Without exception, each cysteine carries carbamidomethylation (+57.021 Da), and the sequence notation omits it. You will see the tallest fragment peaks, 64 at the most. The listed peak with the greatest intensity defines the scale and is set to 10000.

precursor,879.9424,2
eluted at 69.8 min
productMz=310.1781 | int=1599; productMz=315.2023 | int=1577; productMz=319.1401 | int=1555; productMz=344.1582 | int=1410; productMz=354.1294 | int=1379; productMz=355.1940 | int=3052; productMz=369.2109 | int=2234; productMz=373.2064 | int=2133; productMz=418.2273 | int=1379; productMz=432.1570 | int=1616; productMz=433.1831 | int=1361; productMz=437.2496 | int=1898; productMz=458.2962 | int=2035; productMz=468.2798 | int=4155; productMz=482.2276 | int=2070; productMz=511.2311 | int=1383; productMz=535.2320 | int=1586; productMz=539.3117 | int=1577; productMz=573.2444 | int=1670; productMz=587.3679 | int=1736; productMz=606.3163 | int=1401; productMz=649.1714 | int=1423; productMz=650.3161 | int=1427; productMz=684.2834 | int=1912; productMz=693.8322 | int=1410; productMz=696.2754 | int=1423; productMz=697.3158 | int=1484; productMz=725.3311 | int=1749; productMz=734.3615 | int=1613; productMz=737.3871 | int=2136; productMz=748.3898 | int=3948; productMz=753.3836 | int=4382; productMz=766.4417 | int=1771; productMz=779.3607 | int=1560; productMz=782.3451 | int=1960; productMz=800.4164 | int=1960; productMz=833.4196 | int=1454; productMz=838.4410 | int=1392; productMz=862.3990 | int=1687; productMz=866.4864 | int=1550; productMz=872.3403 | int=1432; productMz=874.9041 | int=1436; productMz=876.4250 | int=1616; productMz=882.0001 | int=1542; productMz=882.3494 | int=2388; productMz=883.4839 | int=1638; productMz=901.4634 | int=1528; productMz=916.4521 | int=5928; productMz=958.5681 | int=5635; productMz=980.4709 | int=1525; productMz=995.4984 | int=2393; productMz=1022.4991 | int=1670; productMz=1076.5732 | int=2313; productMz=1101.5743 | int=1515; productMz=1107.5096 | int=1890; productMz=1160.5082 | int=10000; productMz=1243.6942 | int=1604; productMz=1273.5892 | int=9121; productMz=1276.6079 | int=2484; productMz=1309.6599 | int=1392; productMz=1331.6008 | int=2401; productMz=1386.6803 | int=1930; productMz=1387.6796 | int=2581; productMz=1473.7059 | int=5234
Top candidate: SVVSIIDEYFSTGDVK - firm
Modifications: none | Formula: C79H123N17O28 | Theoretical neutral mass: 1757.8723 Da | Precursor mass error: -1.2 ppm | Intensity explained: 36% | Bonds covered: 8 of 15 | Precursor neutral mass: 1757.870 Da
Assigned peaks: 418.2273 y4, 606.3163 y6, 753.3836 y7, 916.4521 y8, 1160.5082 y10, 1273.5892 y11, 1386.6803 y12, 693.8322 y12++, 1473.7059 y13, 373.2064 b4, 355.1940 b4-H2O, 468.2798 b5-H2O, 1387.6796 y12 isotope

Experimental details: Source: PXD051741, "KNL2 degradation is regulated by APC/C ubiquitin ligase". The origin of the sample is Arabidopsis thaliana. Experimental condition: extract: IgG bead affinity purification, in-gel tryptic digest. Cleavage enzyme: trypsin. The peptides were measured on maXis.